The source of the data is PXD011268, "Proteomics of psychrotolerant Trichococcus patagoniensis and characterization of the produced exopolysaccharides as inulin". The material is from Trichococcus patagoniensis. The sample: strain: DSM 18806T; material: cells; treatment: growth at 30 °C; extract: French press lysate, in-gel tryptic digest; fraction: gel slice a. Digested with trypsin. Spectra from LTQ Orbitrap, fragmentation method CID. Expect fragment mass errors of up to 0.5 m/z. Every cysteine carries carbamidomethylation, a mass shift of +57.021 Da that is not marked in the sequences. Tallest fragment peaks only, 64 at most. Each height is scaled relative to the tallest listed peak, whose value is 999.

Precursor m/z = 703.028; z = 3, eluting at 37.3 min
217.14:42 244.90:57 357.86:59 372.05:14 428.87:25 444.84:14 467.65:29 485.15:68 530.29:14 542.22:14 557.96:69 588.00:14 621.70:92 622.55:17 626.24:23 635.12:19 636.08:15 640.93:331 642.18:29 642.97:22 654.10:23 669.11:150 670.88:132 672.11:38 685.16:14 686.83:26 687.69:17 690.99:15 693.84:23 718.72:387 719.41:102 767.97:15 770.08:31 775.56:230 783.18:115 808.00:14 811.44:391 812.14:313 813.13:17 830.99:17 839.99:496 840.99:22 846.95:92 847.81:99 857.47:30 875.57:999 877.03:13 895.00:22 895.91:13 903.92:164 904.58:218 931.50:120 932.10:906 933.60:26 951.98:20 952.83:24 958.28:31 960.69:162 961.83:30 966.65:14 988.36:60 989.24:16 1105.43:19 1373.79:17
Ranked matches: {"MLIAELPGVGAEYPM(ox)SREK": "fairly confident, 90%"}
Modified residues: oxidation on M15; Elemental formula: C92H151N23O29S2; Theoretical neutral mass: 2106.0489 Da; Matched intensity: 53%; Protein: Aldehyde-alcohol dehydrogenase (C8U37_1337, A0A2T5I843); Organism: Trichococcus patagoniensis
What each peak is:
* 244.90 = b2
* 357.86 = b3
* 428.87 = b4
* 557.96 = b5
* 621.70 = y17^3
* 670.88 = b6
* 718.72 = y13^2
* 775.56 = y14^2
* 839.99 = y15^2
* 875.57 = y16^2
* 932.10 = y17^2
* 988.36 = y18^2